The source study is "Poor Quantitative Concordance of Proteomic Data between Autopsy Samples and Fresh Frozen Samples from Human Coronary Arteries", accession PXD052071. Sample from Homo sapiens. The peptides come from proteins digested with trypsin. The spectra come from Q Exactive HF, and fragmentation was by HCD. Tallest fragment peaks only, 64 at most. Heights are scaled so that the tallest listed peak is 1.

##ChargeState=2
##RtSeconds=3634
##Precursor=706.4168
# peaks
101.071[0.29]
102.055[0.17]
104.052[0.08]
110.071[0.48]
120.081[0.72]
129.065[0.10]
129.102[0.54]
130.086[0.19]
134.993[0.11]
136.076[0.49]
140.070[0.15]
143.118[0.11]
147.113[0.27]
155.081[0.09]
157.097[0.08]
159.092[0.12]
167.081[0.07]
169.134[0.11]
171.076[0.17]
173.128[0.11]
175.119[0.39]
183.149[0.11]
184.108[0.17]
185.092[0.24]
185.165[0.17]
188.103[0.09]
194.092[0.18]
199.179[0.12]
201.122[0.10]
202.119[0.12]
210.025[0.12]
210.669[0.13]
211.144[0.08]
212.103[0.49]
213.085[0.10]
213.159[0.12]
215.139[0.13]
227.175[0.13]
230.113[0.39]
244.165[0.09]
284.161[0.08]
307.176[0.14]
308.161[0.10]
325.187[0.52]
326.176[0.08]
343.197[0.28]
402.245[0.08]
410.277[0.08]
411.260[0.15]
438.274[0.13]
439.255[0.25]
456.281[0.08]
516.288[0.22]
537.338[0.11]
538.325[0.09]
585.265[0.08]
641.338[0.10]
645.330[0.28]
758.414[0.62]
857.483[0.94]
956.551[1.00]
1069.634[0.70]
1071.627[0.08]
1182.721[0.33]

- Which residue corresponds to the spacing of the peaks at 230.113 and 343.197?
  A gap of 113.084 fits leucine or isoleucine (L/I), residue mass 113.084.

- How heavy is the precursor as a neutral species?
  A neutral mass of 1410.819 Da follows from (m/z − 1.00728) × 2.

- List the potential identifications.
  QTIIVVLENVQR (0.99)

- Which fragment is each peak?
  a(1) 101.071, E immonium 102.055, y(1) 175.119, int(IV-28) 185.165, int(II-28) 199.179, a(2) 202.119, b(2)-18 212.103, b(2)-17 213.085, int(IV) 213.159, int(TI) 215.139, int(II) 227.175, b(2) 230.113, b(3)-18 325.187, b(3) 343.197, y(3) 402.245, b(4)-18 438.274, b(4)-17 439.255, b(4) 456.281, y(4) 516.288, b(5)-18 537.338, b(5)-17 538.325, y(5) 645.330, y(6) 758.414, y(7) 857.483, y(8) 956.551, y(9) 1069.634, y(10) 1182.721

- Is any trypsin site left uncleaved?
  None present.

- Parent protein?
  Apolipoprotein B-100 (APOB, P04114), residues 2086 to 2097.

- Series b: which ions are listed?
  b2, b3 and b4.

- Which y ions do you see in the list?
  y1, y3, y4, y5, y6, y7, y8, y9 and y10.